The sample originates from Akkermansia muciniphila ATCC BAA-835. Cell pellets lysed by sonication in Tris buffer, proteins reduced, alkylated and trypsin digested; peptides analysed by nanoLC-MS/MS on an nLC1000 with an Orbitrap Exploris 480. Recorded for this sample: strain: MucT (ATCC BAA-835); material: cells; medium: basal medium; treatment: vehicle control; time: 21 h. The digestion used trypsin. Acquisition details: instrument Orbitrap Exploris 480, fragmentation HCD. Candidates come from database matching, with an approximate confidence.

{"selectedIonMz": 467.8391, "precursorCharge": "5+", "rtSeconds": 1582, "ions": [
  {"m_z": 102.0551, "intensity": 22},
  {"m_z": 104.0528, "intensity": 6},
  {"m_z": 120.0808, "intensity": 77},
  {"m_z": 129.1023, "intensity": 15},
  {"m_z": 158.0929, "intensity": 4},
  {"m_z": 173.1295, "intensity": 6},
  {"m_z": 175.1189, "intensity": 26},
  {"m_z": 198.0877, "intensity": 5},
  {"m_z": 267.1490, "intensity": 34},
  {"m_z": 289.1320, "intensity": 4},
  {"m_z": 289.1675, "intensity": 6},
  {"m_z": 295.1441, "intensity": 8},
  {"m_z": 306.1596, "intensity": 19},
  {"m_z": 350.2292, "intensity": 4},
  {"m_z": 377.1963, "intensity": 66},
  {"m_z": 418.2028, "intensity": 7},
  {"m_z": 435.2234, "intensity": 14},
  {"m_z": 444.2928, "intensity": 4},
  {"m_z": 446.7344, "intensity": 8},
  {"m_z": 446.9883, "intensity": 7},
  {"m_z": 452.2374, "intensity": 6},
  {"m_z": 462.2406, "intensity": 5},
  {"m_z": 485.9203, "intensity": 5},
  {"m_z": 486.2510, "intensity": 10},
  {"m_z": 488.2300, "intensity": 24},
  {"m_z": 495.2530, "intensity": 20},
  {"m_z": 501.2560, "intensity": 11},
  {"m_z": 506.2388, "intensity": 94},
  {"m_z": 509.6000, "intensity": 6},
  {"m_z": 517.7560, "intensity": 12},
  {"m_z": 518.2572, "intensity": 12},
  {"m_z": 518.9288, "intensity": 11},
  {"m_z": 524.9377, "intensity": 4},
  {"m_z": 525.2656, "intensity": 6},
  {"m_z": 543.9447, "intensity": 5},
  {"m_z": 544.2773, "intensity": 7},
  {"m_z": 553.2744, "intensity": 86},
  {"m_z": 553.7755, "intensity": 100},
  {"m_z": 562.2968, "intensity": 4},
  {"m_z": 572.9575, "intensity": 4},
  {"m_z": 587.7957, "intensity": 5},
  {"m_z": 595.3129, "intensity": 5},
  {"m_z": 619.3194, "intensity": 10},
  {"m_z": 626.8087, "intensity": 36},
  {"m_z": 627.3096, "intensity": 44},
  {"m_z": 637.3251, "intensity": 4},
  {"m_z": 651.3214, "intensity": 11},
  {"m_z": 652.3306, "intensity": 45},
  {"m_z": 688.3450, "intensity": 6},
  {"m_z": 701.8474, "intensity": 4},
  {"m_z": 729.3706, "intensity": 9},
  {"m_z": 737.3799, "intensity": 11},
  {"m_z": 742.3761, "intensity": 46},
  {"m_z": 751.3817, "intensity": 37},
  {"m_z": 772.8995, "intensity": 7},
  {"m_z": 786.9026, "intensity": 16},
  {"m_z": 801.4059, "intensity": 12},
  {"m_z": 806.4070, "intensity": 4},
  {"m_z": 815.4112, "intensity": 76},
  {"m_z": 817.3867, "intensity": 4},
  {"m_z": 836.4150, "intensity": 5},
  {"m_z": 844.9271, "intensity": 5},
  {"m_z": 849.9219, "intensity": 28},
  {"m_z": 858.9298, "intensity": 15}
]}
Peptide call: VKERGDRWFEPTAGSLEAMR
Reliability: 90%
Modifications: none
Chemical formula: C101H159N31O31S
Calculated monoisotopic mass: 2334.1539 Da
Precursor mass error: +2.2 ppm
Backbone bonds with an ion: 9 of 19
Organism: Akkermansia muciniphila
Neutral mass: 2334.159 Da
Peak identities: 175.1189 (y1+); 306.1596 (y2+); 377.1963 (y3+); 506.2388 (y4+); 619.3194 (y5+); 652.3306 (b10++); 435.2234 (b10+++); 751.3817 (b12++); 501.2560 (b12+++); 786.9026 (b13++); 524.9377 (b13+++); 815.4112 (b14++); 543.9447 (b14+++); 858.9298 (b15++); 572.9575 (b15+++); 158.0929 (y1-NH3+); 289.1320 (y2-NH3+); 488.2300 (y4-H2O+); 688.3450 (y6-H2O+); 817.3867 (y8-NH3+); 742.3761 (b12-H2O++); 806.4070 (b14-H2O++); 849.9219 (b15-H2O++); 102.0551 (immonium E); 104.0528 (immonium M); 120.0808 (immonium F); 544.2773 (b14+++ M+1)